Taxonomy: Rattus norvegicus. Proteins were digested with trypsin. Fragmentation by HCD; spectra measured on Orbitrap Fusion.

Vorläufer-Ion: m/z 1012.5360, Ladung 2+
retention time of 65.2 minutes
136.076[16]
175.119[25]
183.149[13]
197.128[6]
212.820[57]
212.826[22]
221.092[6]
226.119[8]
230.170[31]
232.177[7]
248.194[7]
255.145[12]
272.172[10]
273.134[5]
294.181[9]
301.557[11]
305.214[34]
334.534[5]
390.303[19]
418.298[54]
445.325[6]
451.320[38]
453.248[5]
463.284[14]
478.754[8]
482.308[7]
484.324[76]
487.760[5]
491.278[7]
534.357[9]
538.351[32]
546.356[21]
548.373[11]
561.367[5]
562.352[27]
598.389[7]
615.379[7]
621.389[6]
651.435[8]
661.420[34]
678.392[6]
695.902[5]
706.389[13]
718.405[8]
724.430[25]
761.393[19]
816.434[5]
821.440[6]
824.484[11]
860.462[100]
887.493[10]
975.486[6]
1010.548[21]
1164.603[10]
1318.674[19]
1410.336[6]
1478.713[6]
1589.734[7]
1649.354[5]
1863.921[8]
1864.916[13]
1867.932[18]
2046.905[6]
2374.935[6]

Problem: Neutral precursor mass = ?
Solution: With 1.00728 as the proton mass, (m/z − 1.00728) × 2 = 2023.057 Da.

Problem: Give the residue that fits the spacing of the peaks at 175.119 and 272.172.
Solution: A gap of 97.053 fits proline (P), residue mass 97.053.

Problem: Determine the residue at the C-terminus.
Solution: R, that is, arginine.

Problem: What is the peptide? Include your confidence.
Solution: [+304.2071]-LQC[+57.0215]PFVDVPAGTYPR
Chance of being right: 0.99

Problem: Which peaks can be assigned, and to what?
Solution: y8 (860.46), b1 (418.30), whole tag (305.21), y1 (175.12), b2 (546.36), a1 (390.30), y7 (761.39), y12 (1318.67), immonium Y (136.08), b3 (706.39), y2-17 (255.15), y2 (272.17), b7 (1164.60), PAG internal (226.12), y14-17 (1589.73), y13 (1478.71), y9 (975.49), a3 (678.39)

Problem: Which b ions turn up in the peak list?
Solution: b1, b2, b3 and b7.